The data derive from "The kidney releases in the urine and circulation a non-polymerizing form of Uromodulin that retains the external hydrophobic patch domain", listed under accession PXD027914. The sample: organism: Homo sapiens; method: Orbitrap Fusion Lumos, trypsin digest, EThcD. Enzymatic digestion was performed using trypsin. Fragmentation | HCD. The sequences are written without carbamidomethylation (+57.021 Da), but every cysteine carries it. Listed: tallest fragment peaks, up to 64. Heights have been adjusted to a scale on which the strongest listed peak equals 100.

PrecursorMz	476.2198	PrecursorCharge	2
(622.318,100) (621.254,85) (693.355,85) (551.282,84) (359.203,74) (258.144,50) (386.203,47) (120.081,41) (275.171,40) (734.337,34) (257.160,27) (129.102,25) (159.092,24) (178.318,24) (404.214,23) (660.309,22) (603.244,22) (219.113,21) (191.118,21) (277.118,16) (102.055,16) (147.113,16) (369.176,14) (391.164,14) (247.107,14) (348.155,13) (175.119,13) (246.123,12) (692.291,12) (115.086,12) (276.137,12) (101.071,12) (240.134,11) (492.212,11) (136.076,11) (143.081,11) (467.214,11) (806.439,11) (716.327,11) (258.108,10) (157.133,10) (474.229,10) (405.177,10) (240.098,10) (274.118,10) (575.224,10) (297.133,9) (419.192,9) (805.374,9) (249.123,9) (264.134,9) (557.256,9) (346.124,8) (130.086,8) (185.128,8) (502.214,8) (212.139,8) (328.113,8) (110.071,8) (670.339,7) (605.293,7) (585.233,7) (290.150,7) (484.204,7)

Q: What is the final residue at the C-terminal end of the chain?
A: Arginine [R].

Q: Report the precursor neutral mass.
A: The neutral mass is 950.425 Da, from (m/z − 1.00728) × 2.

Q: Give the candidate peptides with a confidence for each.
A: QYWDPSR (prob. 95%)

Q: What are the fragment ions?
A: y_1 = 175.119; y_3 = 359.203; y_4 = 474.229; y_5 = 660.309; y_6-H2O = 805.374; b_2-H2O = 274.118; b_4-H2O = 575.224; a_1 = 101.071; a_2 = 264.134; precursor-H2O^2+ = 467.214; immonium Y = 136.076; immonium W = 159.092
Another precursor seems to contribute: M(ox)KDTELAAFEQK, 3+, precursor 476.23. Ions: y_1 = 147.113; y_2 = 275.171; b_2 = 276.137; b_3 = 391.164; y_3 = 404.214; b_4 = 492.212; y_4 = 551.282; b_5 = 621.254; y_5 = 622.318; y_6 = 693.355; b_6 = 734.337; y_7 = 806.439